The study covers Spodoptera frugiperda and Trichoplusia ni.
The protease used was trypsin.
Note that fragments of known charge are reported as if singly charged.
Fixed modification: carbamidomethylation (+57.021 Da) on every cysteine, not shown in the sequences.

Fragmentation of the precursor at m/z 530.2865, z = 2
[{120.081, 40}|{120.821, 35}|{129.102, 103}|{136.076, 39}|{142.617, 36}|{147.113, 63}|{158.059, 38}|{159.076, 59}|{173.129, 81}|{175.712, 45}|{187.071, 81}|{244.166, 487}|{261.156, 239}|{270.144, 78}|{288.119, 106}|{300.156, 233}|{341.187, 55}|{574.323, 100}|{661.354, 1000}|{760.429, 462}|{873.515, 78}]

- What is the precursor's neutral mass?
  1058.558 Da, found by subtracting 1.00728 from the m/z and multiplying the difference by 2.

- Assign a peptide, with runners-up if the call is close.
  #1 ADLVSAEINK (almost certain)

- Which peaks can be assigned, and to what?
  y1-H2O at 129.10, y1 at 147.11, a2 at 159.08, b2 at 187.07, y2 at 261.16, int. SAE at 288.12, b3 at 300.16, y5 at 574.32, y6 at 661.35, y7 at 760.43, y8 at 873.52